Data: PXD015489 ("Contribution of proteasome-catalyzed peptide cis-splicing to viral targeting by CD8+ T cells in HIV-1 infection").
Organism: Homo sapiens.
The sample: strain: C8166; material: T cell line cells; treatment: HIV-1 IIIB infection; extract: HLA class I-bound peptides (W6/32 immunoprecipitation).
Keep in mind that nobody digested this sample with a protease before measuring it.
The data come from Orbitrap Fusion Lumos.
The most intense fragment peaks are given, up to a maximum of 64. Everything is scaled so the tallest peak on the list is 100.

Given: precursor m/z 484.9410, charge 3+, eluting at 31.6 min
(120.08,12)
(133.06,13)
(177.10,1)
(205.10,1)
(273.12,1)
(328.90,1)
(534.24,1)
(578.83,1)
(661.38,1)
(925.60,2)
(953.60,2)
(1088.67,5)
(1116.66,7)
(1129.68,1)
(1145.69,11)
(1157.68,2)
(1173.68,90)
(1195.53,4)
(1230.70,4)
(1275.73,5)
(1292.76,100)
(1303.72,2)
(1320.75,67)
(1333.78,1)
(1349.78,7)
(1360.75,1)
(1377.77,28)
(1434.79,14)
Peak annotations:
  133.06 y(2)
  953.60 b(8)
  1116.66 b(9)
  1173.68 b(10)
  1320.75 b(11)
  1377.77 b(12)
  578.83 b(10)-NH3++
  1303.72 b(11)-NH3
  1360.75 b(12)-NH3
  925.60 a(8)
  1088.67 a(9)
  1145.69 a(10)
  1292.76 a(11)
  1349.78 a(12)
  177.10 GF-CO internal
  205.10 GF internal
  120.08 imm. F
Putative peptide: LKRQGRTLYGFGG (prob. 0.90)
Formula: C65H105N21O17 | Monoisotopic mass: 1451.7997 Da | Mass error: +1.0 ppm | Bond coverage: 5 of 12 | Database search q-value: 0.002 | Protein: Histone H4 (H4C1, P62805) | Order not fixed by the main ion series: L1-L8